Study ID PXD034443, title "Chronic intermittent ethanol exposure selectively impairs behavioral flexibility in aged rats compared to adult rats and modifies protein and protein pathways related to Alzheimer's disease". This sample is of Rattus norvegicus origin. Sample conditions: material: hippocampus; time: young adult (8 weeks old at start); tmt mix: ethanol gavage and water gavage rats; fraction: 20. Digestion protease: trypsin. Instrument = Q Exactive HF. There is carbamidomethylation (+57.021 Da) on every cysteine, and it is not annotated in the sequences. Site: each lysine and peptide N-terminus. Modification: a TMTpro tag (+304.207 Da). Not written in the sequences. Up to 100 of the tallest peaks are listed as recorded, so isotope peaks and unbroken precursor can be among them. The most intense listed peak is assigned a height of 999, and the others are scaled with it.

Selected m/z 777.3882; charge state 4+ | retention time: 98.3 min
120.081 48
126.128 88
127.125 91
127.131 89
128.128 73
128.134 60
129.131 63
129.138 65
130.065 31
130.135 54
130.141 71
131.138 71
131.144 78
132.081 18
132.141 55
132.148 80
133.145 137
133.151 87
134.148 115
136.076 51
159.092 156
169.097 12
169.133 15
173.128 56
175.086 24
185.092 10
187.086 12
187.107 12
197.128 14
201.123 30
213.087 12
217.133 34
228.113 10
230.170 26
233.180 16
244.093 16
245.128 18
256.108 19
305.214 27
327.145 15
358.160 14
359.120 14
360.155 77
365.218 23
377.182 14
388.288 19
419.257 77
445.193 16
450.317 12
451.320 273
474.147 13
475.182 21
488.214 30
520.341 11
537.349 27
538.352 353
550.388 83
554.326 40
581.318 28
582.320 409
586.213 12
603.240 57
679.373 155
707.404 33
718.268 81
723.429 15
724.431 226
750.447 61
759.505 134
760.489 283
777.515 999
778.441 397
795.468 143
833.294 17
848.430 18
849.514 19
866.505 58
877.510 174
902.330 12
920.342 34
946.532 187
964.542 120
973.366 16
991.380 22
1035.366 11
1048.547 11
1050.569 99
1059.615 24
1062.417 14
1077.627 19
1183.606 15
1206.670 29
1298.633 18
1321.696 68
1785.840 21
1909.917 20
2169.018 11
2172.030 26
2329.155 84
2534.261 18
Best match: NYPVVSIEDPFDQDDW(+15.99)AAWSK (good, 90%)
Mods: oxidation on W16
Formula: C130[13C]14H206N28[15N]4O44
Monoisotopic mass: 3105.5217 Da
Mass error: +0.6 ppm
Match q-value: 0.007
Source protein: Gamma-enolase (Eno2, P07323)
Location: 286-306
Taxon: Rattus norvegicus
Measured neutral mass: 3105.524 Da
Stretches of unproven order: P10-Q13, D15-W16
Peak assignments: b2 = 582.32 | y2 = 538.35 | y1 = 451.32 | y3 = 724.43 | b6-H2O = 946.53 | b5 = 877.51 | W immonium = 159.09 | b3 = 679.37 | y4 = 795.47 | reporter = 133.15 | b6 = 964.54 | reporter = 134.15 | y6-H2O = 1050.57 | reporter = 127.13 | reporter = 127.13 | reporter = 126.13 | reporter = 133.15 | int PFDQDD = 718.27 | reporter = 132.15 | reporter = 131.14 | b1 = 419.26 | int DPF = 360.16 | reporter = 128.13 | reporter = 131.14 | reporter = 130.14 | b9 = 1321.70 | reporter = 129.14 | reporter = 129.13 | reporter = 128.13 | y5 = 866.51 | int PFDQD = 603.24 | int SI-CO = 173.13 | reporter = 132.14 | reporter = 130.14 | Y immonium = 136.08 | F immonium = 120.08 | a2 = 554.33 | int PF-CO = 217.13 | y3-NH3 = 707.40 | int PFDQ = 488.21 | int SI = 201.12 | b8 = 1206.67 | cleaved tag = 305.21 | b7-H2O = 1059.62 | int DPFD = 475.18 | y12 = 1785.84 | a5 = 849.51 | b7 = 1077.63 | y8 = 1298.63 | int PF = 245.13 | int DQ = 244.09 | int SIED = 445.19 | int PV-CO = 169.13 | y7 = 1183.61 | int DQD = 359.12 | int IED = 358.16 | int PV = 197.13 | int DQDD = 474.15 | int VS-H2O = 169.10 | int DP = 213.09 | int VS = 187.11 | y2-H2O = 520.34 | int DP-CO = 185.09